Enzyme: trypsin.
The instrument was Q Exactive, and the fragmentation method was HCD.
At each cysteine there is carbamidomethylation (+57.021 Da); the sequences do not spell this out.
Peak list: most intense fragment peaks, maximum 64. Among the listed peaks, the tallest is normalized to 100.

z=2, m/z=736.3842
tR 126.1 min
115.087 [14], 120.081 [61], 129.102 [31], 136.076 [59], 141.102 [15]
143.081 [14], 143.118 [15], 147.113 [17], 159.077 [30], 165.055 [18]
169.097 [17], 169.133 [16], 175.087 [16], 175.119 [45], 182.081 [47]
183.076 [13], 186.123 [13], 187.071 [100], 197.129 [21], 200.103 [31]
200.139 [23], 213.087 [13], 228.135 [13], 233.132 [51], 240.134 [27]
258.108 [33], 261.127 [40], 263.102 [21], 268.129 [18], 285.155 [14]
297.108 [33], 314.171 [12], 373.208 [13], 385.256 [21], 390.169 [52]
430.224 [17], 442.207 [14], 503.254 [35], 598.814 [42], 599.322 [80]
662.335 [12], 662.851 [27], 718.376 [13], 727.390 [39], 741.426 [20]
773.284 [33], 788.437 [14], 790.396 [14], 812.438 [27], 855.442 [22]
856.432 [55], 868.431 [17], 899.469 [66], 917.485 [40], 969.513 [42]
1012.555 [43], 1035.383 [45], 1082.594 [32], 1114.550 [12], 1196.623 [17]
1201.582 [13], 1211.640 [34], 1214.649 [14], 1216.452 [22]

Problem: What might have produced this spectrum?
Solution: M[+15.9949]IELLEQPQQAR
Reliability: 0.99
Lower-ranked matches: none close

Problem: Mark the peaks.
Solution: 175.119: y1, 197.129: b2-CH4SO, 233.132: a2, 261.127: b2, 390.169: b3, 503.254: b4, 599.322: y5, 727.390: y6, 856.432: y7, 969.513: y8, 1082.594: y9, 1211.640: y10

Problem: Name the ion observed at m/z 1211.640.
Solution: m/z 1211.640 represents y10, namely the last 10 residues (ELLEQPQQAR), charge 1+.

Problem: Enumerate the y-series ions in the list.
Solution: y1, y5, y6, y7, y8, y9 and y10.

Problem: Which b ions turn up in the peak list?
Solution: b2, b3 and b4.

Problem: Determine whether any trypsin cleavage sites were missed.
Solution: Missed sites: 0.